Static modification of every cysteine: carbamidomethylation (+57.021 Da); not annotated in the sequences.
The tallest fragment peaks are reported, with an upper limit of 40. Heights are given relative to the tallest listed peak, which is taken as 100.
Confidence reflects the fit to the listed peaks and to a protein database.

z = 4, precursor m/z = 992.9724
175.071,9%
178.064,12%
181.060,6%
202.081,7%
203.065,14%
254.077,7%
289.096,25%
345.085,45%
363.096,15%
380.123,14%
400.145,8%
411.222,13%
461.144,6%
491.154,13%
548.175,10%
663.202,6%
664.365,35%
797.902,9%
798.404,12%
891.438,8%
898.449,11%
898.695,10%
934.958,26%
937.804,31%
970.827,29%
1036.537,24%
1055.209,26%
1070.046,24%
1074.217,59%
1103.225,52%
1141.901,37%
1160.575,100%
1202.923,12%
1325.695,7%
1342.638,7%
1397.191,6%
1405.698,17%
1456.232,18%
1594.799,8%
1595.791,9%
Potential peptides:
1. DSCQGDSGGPVVCSGKLQGIVSWGSGCAQKNKPGVYTK (probable)
PTMs: only the fixed ones
Elemental formula: C166H266N50O57S3
Matched intensity: 35%
Bond coverage: 10 of 37
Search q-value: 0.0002
Protein: Serine protease 1 (PRSS1, P00760)
Order not fixed by the main ion series: D1-S2, S7-V12, S14-W23, G24-K32, P33-V35, Y36-K38
Peak annotations:
175.071,9% a2
178.064,12% ?
181.060,6% ?
202.081,7% internal SGG
203.065,14% b2
254.077,7% ?
289.096,25% internal GCA
345.085,45% b3-18
363.096,15% b3
380.123,14% ?
400.145,8% ?
411.222,13% y3
461.144,6% internal CQGD
491.154,13% b4
548.175,10% b5
663.202,6% b6
664.365,35% y6
797.902,9% y15^2+
798.404,12% y15^2+ 13C
891.438,8% ?
898.449,11% ?
898.695,10% ?
934.958,26% ?
937.804,31% ?
970.827,29% ?
1036.537,24% ?
1055.209,26% ?
1070.046,24% ?
1074.217,59% ?
1103.225,52% ?
1141.901,37% ?
1160.575,100% ?
1202.923,12% y35^3+
1325.695,7% y25^2+
1342.638,7% ?
1397.191,6% y26-17^2+
1405.698,17% y26^2+
1456.232,18% ?
1594.799,8% y15
1595.791,9% y15 13C

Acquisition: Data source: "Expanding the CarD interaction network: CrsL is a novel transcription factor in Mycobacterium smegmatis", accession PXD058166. Species of origin: Mycolicibacterium smegmatis. Conditions of this sample: material: cells; genotype: wild type (untagged); time: stationary phase (24 h); medium: Middlebrook 7H9 with 0.2% glycerol and 0.05% Tween 80; extract: anti-FLAG immunoprecipitation eluate. Enzyme used for proteolysis: trypsin. Instrument = Orbitrap Fusion Lumos; fragmentation = HCD.